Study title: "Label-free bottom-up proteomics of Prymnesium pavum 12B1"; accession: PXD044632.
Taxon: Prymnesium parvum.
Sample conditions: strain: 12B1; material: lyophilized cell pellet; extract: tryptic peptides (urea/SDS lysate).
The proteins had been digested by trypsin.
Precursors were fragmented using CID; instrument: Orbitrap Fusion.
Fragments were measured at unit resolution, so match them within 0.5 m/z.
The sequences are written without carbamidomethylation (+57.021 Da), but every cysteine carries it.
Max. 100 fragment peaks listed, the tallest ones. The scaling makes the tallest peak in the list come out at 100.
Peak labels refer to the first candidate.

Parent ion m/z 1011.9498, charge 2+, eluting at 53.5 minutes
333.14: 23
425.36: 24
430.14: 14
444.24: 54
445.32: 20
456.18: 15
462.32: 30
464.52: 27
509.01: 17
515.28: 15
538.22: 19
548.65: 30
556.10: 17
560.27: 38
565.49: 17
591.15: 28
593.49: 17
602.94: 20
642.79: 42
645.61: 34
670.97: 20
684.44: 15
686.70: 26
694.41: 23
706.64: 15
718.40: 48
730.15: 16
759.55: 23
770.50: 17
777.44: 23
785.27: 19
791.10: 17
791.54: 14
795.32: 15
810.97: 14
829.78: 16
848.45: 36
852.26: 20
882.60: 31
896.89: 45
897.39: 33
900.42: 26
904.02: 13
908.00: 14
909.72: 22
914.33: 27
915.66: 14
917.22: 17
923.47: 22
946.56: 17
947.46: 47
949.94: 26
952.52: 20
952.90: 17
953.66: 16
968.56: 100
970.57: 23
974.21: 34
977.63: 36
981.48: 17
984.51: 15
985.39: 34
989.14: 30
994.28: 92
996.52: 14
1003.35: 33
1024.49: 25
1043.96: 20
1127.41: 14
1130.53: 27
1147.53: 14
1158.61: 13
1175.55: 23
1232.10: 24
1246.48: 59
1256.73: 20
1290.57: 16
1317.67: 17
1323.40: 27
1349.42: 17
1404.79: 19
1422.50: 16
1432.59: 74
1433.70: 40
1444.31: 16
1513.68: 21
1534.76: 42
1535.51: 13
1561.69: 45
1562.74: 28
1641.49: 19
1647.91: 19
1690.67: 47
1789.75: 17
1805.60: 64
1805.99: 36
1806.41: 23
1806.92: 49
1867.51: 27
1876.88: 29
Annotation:
| m/z | ion |
|---|---|
| 333.14 | y3+ +DAK |
| 462.32 | y4+ +E |
| 591.15 | y5+ +E |
| 777.44 | y6+ +W |
| 848.45 | y7+ +A |
| 645.61 | y11++ |
| 1534.76 | y14+ +ASS |
| 896.89 | y17++ +SGN |
| 560.27 | b6+ |
| 791.54 | b9+ +SSG |
| 947.46 | b10+ +R |
| 1175.55 | b12+ +PM |
| 1246.48 | b13+ +A |
| 1432.59 | b14+ +W |
| 1561.69 | b15+ +E |
| 1690.67 | b16+ +E |
| 1805.60 | b17+ +D |
| 1876.88 | b18+ +A |
| 1158.61 | b12-NH3+ |
| 1003.35 | precursor-H2O++ |
| 1433.70 | b14+ 13C |
| 1562.74 | b15+ 13C |
Candidate sequences:
1. VMSGNASSGRPMAWEEDAK: high
Modifications: none; Molecular formula: C83H131N25O30S2; Monoisotopic mass: 2021.8935 Da; Mass error: -4.2 ppm; Share of listed intensity explained: 30%; Cleavages seen: 13 of 18; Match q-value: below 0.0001; Order not shown by the fragments: V1-M2, S3-N5, P11-M12